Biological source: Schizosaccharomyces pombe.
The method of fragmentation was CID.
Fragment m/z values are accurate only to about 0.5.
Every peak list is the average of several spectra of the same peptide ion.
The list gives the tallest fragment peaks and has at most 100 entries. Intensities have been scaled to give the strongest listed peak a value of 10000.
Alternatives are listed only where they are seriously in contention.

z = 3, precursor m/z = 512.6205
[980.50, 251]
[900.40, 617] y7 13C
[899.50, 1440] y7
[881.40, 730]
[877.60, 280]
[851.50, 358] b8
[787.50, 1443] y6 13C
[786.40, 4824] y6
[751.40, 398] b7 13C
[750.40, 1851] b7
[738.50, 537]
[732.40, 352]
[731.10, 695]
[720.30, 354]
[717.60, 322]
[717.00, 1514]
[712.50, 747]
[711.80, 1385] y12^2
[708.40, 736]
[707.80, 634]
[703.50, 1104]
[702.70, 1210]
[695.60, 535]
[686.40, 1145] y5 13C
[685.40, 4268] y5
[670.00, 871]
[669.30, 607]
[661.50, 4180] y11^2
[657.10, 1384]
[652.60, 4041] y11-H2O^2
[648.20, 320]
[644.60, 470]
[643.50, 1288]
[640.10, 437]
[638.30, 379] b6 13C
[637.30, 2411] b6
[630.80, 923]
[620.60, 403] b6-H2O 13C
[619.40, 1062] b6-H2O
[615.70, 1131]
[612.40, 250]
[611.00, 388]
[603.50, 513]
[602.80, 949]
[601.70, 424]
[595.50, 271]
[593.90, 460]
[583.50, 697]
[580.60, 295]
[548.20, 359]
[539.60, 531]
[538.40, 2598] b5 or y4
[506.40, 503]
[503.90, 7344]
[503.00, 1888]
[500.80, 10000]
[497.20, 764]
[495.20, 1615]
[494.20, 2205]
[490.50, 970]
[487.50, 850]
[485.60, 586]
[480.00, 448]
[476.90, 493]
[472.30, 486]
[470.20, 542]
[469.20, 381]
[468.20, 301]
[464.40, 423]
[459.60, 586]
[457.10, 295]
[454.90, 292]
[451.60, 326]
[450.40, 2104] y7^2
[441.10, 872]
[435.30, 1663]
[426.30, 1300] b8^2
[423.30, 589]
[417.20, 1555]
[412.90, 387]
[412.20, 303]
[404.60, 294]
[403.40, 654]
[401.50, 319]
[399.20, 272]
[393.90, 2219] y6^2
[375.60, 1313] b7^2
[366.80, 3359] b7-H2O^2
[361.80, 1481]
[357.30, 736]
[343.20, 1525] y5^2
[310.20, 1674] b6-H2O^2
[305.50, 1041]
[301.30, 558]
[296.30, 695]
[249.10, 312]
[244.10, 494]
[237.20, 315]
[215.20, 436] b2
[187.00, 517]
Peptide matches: {"LTVHSVLTFDYIK": 0.99}
Mods: none
Molecular formula: C73H114N16O20
Monoisotopic mass: 1534.8395 Da
Cleavages seen: 5 of 12
Source protein: Nucleoporin nup186 (nup186, P78847)
Position in protein: 1537-1549
Organism: Schizosaccharomyces pombe
Residues whose order the peaks leave open: V3-V6, F9-K13